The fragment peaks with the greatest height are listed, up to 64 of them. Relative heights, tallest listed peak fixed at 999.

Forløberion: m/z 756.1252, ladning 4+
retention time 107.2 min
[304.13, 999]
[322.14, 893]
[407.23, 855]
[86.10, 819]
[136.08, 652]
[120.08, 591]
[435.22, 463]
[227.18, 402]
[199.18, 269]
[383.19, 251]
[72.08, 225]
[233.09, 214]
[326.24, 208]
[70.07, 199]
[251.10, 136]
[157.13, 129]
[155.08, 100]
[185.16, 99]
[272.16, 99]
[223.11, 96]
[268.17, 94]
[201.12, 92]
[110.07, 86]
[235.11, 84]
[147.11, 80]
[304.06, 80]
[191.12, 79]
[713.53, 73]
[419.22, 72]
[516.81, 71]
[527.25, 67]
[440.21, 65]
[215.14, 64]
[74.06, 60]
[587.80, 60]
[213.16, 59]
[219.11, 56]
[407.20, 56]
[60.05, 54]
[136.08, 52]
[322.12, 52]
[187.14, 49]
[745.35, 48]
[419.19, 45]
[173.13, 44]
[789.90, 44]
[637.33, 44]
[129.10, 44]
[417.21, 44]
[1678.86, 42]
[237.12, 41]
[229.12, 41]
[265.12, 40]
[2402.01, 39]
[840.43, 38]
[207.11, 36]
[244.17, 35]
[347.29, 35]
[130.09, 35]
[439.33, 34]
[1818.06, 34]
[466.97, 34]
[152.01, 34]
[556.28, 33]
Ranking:
  YSAIPGIDGSFAYTSFAVHPDGVLHGGGTK (0.90)
Modifications: none
Error: +1.6 ppm
Bond coverage: 10 of 29
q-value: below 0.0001
Protein: Pre-mRNA-processing factor 19 (CNAG_01733, J9W1J2)
Organism: Cryptococcus neoformans
Measured neutral mass: 3020.472 Da
Residues whose order the peaks leave open: Y1-S2, P5-Y13, S15-A17, H19-L24, G26-T29
Matched peaks:
[304.13, 999] b3-H2O+
[322.14, 893] b3+
[407.23, 855] a4+
[86.10, 819] immonium L/I
[136.08, 652] immonium Y
[120.08, 591] immonium F
[435.22, 463] b4+
[227.18, 402] ?
[199.18, 269] ?
[383.19, 251] int(PGID)
[72.08, 225] immonium V
[233.09, 214] b2-H2O+
[326.24, 208] ?
[70.07, 199] immonium P
[251.10, 136] b2+
[157.13, 129] ?
[155.08, 100] int(PG)
[185.16, 99] int(VL-CO)
[272.16, 99] int(SAI)
[223.11, 96] a2+
[268.17, 94] int(IPG)
[201.12, 92] int(ID-CO)
[110.07, 86] immonium H
[235.11, 84] int(SF)
[147.11, 80] y1+
[304.06, 80] ?
[191.12, 79] int(FA-CO)
[713.53, 73] ?
[419.22, 72] y5+
[516.81, 71] ?
[527.25, 67] int(PGIDGS)
[440.21, 65] int(PGIDG)
[215.14, 64] ?
[74.06, 60] y1++
[587.80, 60] y12++
[213.16, 59] int(VL)
[219.11, 56] int(FA)
[407.20, 56] ?
[60.05, 54] immonium S
[136.08, 52] ?
[322.12, 52] ?
[187.14, 49] ?
[745.35, 48] ?
[419.19, 45] ?
[173.13, 44] ?
[789.90, 44] y16++
[637.33, 44] y13++
[129.10, 44] y1-H2O+
[417.21, 44] b4-H2O+
[1678.86, 42] ?
[237.12, 41] int(YT-CO)
[229.12, 41] int(ID)
[265.12, 40] int(YT)
[2402.01, 39] ?
[840.43, 38] y17++
[207.11, 36] int(SF-CO)
[244.17, 35] ?
[347.29, 35] ?
[130.09, 35] y1-NH3+
[439.33, 34] ?
[1818.06, 34] ?
[466.97, 34] ?
[152.01, 34] ?
[556.28, 33] y6+

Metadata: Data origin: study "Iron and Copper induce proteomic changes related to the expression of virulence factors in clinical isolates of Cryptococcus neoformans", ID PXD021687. Sample source (organism): Cryptococcus neoformans VNI. The study asks how combined iron and copper exposure changes the cytoplasmic proteome of two clinical isolates of Cryptococcus neoformans var. grubii VNI with high and low pathogenicity. Each isolate was grown in minimal medium with or without 50 µM iron plus 500 µM copper, in four biological replicates, and the conditions were compared by label-free quantitative proteomics. The sample: strain: clinical isolate 2807 (VNI); material: cytoplasmic protein extract of yeast cells; medium: minimal medium. Digested with trypsin. The mass spectrometer was Q Exactive HF.